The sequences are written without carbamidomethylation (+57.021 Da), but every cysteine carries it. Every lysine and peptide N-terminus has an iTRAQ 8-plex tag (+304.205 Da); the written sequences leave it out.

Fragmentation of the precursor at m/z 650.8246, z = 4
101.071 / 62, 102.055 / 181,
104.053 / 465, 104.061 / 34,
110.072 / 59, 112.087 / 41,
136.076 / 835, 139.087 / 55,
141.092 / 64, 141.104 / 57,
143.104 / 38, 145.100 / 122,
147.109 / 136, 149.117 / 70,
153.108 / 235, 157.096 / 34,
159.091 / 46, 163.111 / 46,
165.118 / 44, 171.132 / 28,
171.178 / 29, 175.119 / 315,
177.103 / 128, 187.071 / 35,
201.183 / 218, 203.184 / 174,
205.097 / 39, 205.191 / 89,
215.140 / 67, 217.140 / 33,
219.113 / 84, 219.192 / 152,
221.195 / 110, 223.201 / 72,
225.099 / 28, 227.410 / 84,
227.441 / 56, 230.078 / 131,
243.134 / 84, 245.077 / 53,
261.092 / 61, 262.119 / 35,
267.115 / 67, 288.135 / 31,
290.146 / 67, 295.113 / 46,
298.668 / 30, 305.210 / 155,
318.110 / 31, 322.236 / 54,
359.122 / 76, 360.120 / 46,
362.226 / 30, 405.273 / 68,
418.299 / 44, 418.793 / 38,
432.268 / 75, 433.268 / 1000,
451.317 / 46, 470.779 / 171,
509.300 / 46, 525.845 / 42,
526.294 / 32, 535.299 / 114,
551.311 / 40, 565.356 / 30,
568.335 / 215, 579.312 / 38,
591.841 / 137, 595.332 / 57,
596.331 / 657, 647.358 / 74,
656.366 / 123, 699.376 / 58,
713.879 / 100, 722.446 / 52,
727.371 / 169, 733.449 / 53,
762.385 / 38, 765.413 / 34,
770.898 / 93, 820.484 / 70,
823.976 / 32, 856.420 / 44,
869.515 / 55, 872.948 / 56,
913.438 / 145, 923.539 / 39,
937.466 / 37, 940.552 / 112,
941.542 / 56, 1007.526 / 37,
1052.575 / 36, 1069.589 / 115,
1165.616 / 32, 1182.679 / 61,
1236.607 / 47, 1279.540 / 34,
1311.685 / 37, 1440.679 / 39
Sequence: QYMEGFNDELEAFKDR, very strong
PTMs: only the fixed ones
Elemental formula: C101[13C]14H174N28[15N]2O36S
Precursor mass error: -5.6 ppm
Bonds covered: 15 of 15
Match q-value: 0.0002
Organism: Capra hircus
Precursor neutral mass: 2599.269 Da
Order taken from the database: none
Fragment annotation: 175.12 is y1; 290.15 is y2; 722.45 is y3; 869.52 is y4; 940.55 is y5; 470.78 is y5^2; 1069.59 is y6; 535.30 is y6^2; 1182.68 is y7; 591.84 is y7^2; 656.37 is y8^2; 713.88 is y9^2; 770.90 is y10^2; 872.95 is y12^2; 937.47 is y13^2; 433.27 is b1; 596.33 is b2; 727.37 is b3; 856.42 is b4; 913.44 is b5; 1052.58 is y6-17; 526.29 is y6-18^2; 647.36 is y8-18^2; 762.39 is y10-17^2; 579.31 is b2-17; 405.27 is a1; 568.34 is a2; 699.38 is a3; 177.10 is GF-28 internal; 187.07 is EG internal; 205.10 is GF internal; 215.14 is EL-28 internal; 219.11 is AF internal; 230.08 is ND internal; 243.13 is EL internal; 245.08 is DE internal; 261.09 is ME internal; 262.12 is FN internal; 267.12 is YM-28 internal; 295.11 is YM internal; 318.11 is MEG internal; 359.12 is NDE internal; 101.07 is imm(Q); 102.06 is imm(E); 104.05 is imm(M); 112.09 is imm(R-17); 136.08 is imm(Y)

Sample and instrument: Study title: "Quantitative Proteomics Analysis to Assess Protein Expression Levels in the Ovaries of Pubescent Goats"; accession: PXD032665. Sample species: Capra hircus. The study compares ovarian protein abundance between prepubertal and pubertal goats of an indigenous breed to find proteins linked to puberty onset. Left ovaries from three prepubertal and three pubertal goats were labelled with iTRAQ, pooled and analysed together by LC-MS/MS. Conditions of this sample: strain: Anhui white goat; material: ovary; itraq mix: prepubertal and pubertal ovaries. Protease used: trypsin. Acquisition was done on Q Exactive HF.